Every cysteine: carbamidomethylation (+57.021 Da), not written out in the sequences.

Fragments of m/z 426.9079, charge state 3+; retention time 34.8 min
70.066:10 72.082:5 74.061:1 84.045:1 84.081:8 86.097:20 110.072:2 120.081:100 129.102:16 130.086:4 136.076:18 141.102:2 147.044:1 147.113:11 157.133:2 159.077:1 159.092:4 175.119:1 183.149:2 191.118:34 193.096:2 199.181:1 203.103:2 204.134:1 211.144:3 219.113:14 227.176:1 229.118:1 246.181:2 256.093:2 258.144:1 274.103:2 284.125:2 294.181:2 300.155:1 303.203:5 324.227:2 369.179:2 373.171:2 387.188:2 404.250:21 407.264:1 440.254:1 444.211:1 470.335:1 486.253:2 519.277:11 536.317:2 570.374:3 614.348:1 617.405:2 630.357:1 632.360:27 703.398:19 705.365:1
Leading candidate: YPADSKPILFK
Confidence: fairly confident, 90%
Other possibilities: none
Formula: C62H95N13O16; Mass error: -0.1 ppm; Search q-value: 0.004; Species: Candida albicans; Observed mass: 1277.702 Da
Fragment ions:
immonium F 120.08
immonium L/I 86.10
immonium Y 136.08
y1-H2O 129.10
y1 147.11
immonium P 70.07
immonium K-NH3 84.08
y1-NH3 130.09
internal-PI 211.14
internal-PI-CO 183.15
internal-PAD 284.13
internal-ADS 274.10
internal-PIL 324.23
y5 617.41
y2 294.18
internal-ADS-H2O 256.09
internal-IL 227.18
internal-IL-CO 199.18
y1 2+ 74.06
y3 2+ 204.13
y3 407.26
Probably co-isolated: FALDTGVK [z=2] - b2 219.11, y2 246.18, y3 303.20, y4 404.25, y5 519.28, y6 632.36, y7 703.40

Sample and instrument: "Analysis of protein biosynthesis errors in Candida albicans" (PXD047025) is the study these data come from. The sample originates from Candida albicans. Recorded for this sample: strain: T0; genotype: wild type; material: cells; medium: YPD; time: exponential phase (OD 1.0-1.5). The protein sample was treated with trypsin for digestion. Acquired on Q Exactive.